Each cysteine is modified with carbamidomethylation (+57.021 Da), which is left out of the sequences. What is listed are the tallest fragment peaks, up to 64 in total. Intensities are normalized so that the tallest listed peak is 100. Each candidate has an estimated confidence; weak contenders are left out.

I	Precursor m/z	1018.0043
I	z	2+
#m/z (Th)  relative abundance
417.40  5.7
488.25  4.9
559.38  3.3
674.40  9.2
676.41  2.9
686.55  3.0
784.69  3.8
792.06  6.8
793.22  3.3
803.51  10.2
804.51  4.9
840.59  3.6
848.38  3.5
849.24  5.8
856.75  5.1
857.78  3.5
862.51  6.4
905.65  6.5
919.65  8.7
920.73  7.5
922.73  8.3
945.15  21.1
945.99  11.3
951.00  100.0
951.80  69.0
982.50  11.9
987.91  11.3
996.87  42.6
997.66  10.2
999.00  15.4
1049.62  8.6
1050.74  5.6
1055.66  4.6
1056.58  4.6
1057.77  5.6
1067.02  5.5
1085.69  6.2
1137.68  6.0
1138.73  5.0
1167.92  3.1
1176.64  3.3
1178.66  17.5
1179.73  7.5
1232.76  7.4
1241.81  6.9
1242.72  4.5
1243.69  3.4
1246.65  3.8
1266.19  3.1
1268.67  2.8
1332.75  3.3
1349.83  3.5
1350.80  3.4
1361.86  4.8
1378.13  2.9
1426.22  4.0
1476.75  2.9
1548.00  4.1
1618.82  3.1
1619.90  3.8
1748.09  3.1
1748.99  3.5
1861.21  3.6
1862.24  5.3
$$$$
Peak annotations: y_3 417.40 | y_4 488.25 | y_5 559.38 | y_6 674.40 | b_6 686.55 | y_7 803.51 | y_7 isotope 804.51 | b_7-NH3 840.59 | y_9 1049.62 | y_9 isotope 1050.74 | b_9 1085.69 | y_10 1178.66 | y_10 isotope 1179.73 | b_10 1232.76 | y_11-NH3 1332.75 | y_11 1349.83 | y_11 isotope 1350.80 | b_11 1361.86 | b_12 1476.75 | b_14 1618.82 | b_14 isotope 1619.90
Best match: VTQDELK[Carbamyl]EVFEDAAEIR (prob. 85%)
Elemental formula: C87H139N23O33
Calculated monoisotopic mass: 2033.9906 Da
Precursor error: +1.7 ppm
Share of listed intensity explained: 21%
Bond coverage: 9 of 16
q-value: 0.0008
Protein's organism: Homo sapiens
Neutral mass: 2033.994 Da
Order taken from the database: V1-L6, E15-R17

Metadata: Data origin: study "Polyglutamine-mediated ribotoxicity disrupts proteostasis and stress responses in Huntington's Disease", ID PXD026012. The study covers Homo sapiens and Mus musculus. Recorded for this sample: method: CID, ion trap MS/MS peak list (MaxQuant). Proteins were digested with trypsin. Fragments were measured at unit resolution, so match them within 0.5 m/z.